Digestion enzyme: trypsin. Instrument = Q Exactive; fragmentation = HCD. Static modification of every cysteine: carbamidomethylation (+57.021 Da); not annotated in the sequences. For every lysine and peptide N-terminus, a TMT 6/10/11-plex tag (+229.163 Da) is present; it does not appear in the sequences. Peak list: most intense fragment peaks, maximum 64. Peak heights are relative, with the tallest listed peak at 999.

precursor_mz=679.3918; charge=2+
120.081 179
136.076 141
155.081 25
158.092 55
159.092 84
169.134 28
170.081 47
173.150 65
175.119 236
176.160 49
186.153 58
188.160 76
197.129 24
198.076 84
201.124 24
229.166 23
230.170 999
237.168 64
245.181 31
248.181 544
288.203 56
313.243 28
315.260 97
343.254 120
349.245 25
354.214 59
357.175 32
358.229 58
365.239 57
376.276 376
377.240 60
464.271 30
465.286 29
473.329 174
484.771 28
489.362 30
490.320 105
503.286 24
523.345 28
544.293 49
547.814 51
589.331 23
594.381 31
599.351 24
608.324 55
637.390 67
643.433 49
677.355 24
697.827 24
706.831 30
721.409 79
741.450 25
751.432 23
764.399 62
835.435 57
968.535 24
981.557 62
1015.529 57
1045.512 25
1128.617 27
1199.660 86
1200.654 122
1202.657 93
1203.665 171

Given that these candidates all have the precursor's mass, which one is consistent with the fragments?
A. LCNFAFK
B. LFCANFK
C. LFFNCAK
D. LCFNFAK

Answer A: LCNFAFK. The matched b and y ions number 9 for A, 7 for B, 6 for C and 6 for D.

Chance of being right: 99%
Assigned peaks: [(376.276, "y1+"), (523.345, "y2+"), (594.381, "y3+"), (741.450, "y4+"), (1015.529, "y6+"), (343.254, "b1+"), (503.286, "b2+"), (764.399, "b4+"), (835.435, "b5+"), (315.260, "a1+"), (589.331, "a3+"), (120.081, "imm. F"), (230.170, "whole tag")]